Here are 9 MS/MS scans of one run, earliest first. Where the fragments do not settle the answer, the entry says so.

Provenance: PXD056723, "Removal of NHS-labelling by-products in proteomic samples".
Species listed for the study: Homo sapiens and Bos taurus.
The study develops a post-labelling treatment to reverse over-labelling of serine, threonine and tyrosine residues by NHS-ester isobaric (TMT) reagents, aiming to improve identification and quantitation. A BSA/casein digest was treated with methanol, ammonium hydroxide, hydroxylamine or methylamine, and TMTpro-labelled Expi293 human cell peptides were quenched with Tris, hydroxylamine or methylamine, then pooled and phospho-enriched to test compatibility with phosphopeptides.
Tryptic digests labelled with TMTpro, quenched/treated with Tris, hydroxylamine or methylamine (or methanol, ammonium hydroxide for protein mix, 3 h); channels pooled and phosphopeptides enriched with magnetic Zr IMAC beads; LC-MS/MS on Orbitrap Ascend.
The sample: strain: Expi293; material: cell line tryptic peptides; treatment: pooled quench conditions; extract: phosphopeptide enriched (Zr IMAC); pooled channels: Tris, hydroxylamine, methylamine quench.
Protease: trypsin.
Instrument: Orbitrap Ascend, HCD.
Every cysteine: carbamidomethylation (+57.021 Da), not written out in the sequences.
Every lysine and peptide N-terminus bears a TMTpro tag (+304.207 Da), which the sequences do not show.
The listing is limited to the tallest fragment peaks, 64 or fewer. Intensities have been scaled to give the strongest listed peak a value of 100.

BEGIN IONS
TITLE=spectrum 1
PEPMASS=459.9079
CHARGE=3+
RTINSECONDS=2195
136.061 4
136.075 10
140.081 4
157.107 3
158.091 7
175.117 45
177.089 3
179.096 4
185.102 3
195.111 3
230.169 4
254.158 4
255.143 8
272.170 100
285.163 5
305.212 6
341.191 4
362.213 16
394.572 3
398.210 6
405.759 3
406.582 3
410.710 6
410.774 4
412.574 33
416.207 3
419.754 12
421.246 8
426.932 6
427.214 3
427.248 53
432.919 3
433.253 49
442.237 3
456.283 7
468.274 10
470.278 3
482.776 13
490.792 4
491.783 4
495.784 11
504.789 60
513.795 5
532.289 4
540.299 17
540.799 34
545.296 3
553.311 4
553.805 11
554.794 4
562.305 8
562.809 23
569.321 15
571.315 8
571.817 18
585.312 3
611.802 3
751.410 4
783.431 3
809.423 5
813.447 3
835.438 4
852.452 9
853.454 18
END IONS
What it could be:
1. YTLRTS(ph)PR | 99%
Assignments: 136.075 (imm(Y)); 157.107 (y1-18); 158.091 (y1-17); 175.117 (y1); 254.158 (y2-18); 255.143 (y2-17); 272.170 (y2); 305.212 (cleaved tag); 341.191 (y3-98); 419.754 (b4^2+); 427.248 (precursor-98^3+); 442.237 (y4-98); 468.274 (b1); 470.278 (b5^2+); 504.789 (b6-98^2+); 553.311 (b7-98^2+); 569.321 (b2)

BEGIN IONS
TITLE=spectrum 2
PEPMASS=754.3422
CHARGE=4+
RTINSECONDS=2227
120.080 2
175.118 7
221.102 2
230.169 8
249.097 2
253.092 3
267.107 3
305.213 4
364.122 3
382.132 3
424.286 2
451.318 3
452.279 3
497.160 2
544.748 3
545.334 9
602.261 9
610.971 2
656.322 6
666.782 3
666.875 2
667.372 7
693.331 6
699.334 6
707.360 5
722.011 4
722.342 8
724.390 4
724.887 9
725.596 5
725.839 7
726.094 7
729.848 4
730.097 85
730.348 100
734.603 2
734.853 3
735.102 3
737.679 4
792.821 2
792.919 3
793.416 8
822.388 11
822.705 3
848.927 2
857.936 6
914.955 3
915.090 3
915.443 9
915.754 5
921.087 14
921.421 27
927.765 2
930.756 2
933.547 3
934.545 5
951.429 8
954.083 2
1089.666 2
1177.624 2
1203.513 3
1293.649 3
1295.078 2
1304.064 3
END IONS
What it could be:
1. FAS(ph)DDEHDEHDENGATGPVKR | 99%
Assignments: 120.080 (imm(F)); 175.118 (y1); 305.213 (cleaved tag); 424.286 (a1); 452.279 (b1); 544.748 (b7-98^2+); 545.334 (y8^2+); 602.261 (b8-98^2+); 666.782 (b9-98^2+); 666.875 (y10^2+); 707.360 (b4-98); 724.390 (y11^2+); 729.848 (precursor-98^4+); 792.821 (b11-98^2+); 792.919 (y12^2+); 822.388 (b5-98); 848.927 (y13-17^2+); 914.955 (y14^2+); 951.429 (b6-98); 1089.666 (y8); 1203.513 (b8-98)

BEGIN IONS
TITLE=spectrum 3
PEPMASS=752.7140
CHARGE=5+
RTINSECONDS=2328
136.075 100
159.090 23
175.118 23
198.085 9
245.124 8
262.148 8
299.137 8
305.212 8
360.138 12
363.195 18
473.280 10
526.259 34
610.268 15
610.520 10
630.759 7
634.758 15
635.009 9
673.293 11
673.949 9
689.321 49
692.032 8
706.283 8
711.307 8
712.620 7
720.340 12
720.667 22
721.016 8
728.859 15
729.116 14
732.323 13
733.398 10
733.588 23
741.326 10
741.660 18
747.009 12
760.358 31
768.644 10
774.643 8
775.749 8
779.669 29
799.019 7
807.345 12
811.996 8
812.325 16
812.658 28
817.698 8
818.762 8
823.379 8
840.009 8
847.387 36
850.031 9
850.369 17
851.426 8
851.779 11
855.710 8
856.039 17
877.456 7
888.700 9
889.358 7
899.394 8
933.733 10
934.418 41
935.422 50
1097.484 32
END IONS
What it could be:
1. RS(ph)RSHS(ph)DNDRPNCSWNTQYSSAYYTSR | 30%
2. RS(ph)RS(ph)HSDNDRPNCSWNTQYSSAYYTSR | 25%
3. RSRS(ph)HS(ph)DNDRPNCSWNTQYSSAYYTSR | 20%
The doubt is over which residue is modified.
Assignments for the first candidate: 136.075 (imm(Y)); 159.090 (imm(W)); 175.118 (y1); 245.124 (y2-17); 262.148 (y2); 305.212 (cleaved tag); 363.195 (y3); 526.259 (y4); 689.321 (y5); 711.307 (b9-98^2+); 760.358 (y6); 811.996 (b16^3+); 812.325 (b16^3+ isotope); 812.658 (b16^3+ 2nd isotope); 847.387 (y7); 934.418 (y8); 1097.484 (y9)

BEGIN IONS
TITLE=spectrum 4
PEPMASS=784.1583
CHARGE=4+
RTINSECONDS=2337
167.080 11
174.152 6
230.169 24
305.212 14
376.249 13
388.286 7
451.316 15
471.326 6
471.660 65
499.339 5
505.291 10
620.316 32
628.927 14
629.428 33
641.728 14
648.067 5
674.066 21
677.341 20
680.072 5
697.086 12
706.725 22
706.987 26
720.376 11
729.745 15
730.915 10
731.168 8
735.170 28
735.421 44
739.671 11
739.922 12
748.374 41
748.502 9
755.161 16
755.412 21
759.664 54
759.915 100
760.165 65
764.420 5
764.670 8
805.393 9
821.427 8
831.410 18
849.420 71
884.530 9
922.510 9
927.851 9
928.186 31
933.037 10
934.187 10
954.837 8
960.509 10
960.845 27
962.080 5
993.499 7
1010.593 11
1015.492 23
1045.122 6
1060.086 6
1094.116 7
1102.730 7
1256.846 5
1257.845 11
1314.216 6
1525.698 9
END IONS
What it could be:
1. AEDGATPS(ph)PSNET(ph)PKKK | 85%
2. AEDGATPS(ph)PS(ph)NETPKKK | 5%
3. AEDGATPSPS(ph)NET(ph)PKKK | 5%
The doubt is over which residue is modified.
Assignments for the first candidate: 305.212 (cleaved tag); 376.249 (b1); 451.316 (y1); 471.660 (y4^3+); 505.291 (b2); 620.316 (b3); 677.341 (b4); 706.987 (y4^2+); 720.376 (a5); 748.374 (b5); 748.502 (y5-98^2+); 759.664 (precursor-98^4+); 759.915 (precursor-98^4+ isotope); 760.165 (precursor-98^4+ 2nd isotope); 821.427 (a6); 831.410 (b6-18); 849.420 (b6); 962.080 (y9-98^2+); 1015.492 (b8-98); 1094.116 (y11-98^2+)

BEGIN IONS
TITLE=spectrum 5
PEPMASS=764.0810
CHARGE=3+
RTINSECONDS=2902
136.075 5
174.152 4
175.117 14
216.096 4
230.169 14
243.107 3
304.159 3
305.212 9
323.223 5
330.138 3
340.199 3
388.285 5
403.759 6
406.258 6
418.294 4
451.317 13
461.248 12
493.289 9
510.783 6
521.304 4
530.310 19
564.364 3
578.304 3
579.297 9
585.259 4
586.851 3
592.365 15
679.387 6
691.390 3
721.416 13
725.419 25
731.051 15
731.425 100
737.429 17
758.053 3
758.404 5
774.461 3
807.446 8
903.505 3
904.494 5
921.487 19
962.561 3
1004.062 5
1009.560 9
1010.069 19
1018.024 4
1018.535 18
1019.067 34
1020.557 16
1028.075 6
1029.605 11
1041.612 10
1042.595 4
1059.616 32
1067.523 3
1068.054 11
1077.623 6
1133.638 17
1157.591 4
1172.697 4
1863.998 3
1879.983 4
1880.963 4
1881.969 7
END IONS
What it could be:
1. TSVSQNVIPSS(ph)AQKR | 50%
2. TSVSQNVIPS(ph)SAQKR | 45%
The doubt is over which residue is modified.
Assignments for the first candidate: 175.117 (y1); 216.096 (internal-SQ); 243.107 (internal-QN); 305.212 (cleaved tag); 330.138 (internal-SQN); 403.759 (y4^2+); 406.258 (b1); 493.289 (b2); 530.310 (y7-98^2+); 564.364 (a3); 579.297 (y7^2+); 586.851 (y8-98^2+); 679.387 (b4); 731.425 (precursor-98^3+); 758.404 (precursor-17^3+); 807.446 (b5); 921.487 (b6); 962.561 (y6-98); 1020.557 (b7); 1059.616 (y7-98); 1133.638 (b8); 1157.591 (y7); 1172.697 (y8-98)

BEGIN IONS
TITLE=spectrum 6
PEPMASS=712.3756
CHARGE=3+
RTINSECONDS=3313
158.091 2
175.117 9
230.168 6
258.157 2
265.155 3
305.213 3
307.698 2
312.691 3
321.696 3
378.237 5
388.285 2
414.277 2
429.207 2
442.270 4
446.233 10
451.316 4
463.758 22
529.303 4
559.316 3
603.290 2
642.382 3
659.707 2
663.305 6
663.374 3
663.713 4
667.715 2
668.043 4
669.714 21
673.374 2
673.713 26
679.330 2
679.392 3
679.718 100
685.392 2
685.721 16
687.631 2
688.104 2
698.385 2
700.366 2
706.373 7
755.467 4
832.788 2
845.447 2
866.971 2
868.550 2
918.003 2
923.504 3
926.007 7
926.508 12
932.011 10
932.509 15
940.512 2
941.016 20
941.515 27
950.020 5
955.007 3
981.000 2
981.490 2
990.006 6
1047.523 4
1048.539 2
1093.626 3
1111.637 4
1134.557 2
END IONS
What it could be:
1. HSLLLSSS(ph)PNRIPSSR | 75%
2. HSLLLS(ph)SSPNRIPSSR | 15%
3. HSLLLSS(ph)SPNRIPSSR | 10%
The doubt is over which residue is modified.
Assignments for the first candidate: 158.091 (y1-17); 175.117 (y1); 265.155 (b2^2+); 305.213 (cleaved tag); 312.691 (b3-18^2+); 321.696 (b3^2+); 378.237 (b4^2+); 414.277 (a1); 429.207 (y4-17); 442.270 (b1); 446.233 (y4); 463.758 (y8^2+); 529.303 (b2); 559.316 (y5); 642.382 (b3); 679.718 (precursor-98^3+); 698.385 (y6-17); 706.373 (precursor-18^3+); 755.467 (b4); 845.447 (b12^2+); 868.550 (b5); 926.508 (y8); 932.011 (b15-98^2+); 932.509 (b15-98^2+ isotope); 981.000 (b15^2+); 1111.637 (b8-98)

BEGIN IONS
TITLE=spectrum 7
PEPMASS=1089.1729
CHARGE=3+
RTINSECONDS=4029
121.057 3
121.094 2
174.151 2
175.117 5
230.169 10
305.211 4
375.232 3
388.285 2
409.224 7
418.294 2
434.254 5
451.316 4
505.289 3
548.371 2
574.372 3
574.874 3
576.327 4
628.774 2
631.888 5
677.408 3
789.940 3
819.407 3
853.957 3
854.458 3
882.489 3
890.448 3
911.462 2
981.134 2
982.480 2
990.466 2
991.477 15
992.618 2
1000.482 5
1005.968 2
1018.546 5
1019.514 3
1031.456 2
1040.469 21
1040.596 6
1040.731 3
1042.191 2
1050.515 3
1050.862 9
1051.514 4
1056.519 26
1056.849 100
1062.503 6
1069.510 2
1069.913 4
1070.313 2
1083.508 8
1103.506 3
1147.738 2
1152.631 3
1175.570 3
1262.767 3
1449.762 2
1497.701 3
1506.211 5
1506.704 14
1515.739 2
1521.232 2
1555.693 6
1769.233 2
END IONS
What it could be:
1. EAANEAGDSS(ph)QDEAEDDVKQITVR | 50%
2. EAANEAGDS(ph)SQDEAEDDVKQITVR | 45%
The doubt is over which residue is modified.
Assignments for the first candidate: 175.117 (y1); 305.211 (cleaved tag); 375.232 (y3); 434.254 (b1); 505.289 (b2); 574.372 (y7^2+); 574.874 (y7^2+ isotope); 576.327 (b3); 631.888 (y8^2+); 819.407 (b5); 853.957 (y12^2+); 854.458 (y12^2+ isotope); 890.448 (b6); 911.462 (y13^2+); 1056.519 (precursor-98^3+); 1062.503 (b8); 1083.508 (precursor-17^3+); 1147.738 (y7); 1262.767 (y8)

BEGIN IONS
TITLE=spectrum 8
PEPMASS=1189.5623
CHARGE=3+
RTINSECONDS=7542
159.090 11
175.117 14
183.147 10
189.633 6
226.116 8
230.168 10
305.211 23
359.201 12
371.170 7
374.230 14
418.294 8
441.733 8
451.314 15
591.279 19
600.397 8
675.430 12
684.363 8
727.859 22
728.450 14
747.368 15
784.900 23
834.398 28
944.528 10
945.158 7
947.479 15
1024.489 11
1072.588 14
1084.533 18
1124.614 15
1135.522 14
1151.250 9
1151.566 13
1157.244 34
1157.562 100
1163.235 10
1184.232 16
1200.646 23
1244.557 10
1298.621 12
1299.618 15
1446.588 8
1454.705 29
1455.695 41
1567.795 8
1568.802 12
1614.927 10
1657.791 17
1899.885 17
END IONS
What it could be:
1. S(ph)LLQSEQQPSWTDDLPLCHLSGVGSASNR | 99%
Assignments: 159.090 (imm(W)); 175.117 (y1); 305.211 (cleaved tag); 371.170 (internal-PSW); 591.279 (y6); 600.397 (b3-98); 727.859 (y14^2+); 728.450 (b4-98); 747.368 (y8); 834.398 (y9); 944.528 (b6-98); 947.479 (y10); 1024.489 (b6-18); 1072.588 (b7-98); 1084.533 (y11); 1200.646 (b8-98); 1298.621 (b8); 1299.618 (b8 isotope); 1454.705 (y14); 1567.795 (y15); 1568.802 (y15 isotope)

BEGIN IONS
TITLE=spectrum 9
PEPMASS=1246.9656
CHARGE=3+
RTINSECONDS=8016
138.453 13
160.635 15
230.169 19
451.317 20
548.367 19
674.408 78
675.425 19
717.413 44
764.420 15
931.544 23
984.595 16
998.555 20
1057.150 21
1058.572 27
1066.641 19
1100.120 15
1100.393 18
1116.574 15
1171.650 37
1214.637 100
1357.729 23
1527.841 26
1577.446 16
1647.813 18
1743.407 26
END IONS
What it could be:
1. QLQPASELWSS(ph)DGAAGLVGSLQEVTIHEK | 35%
2. QLQPASELWSSDGAAGLVGS(ph)LQEVTIHEK | 35%
3. QLQPASELWS(ph)SDGAAGLVGSLQEVTIHEK | 20%
The doubt is over which residue is modified.
Assignments for the first candidate: 451.317 (y1); 674.408 (b3); 717.413 (y3); 764.420 (y11-17^2+); 931.544 (y5); 1058.572 (b7); 1171.650 (b8); 1357.729 (b9)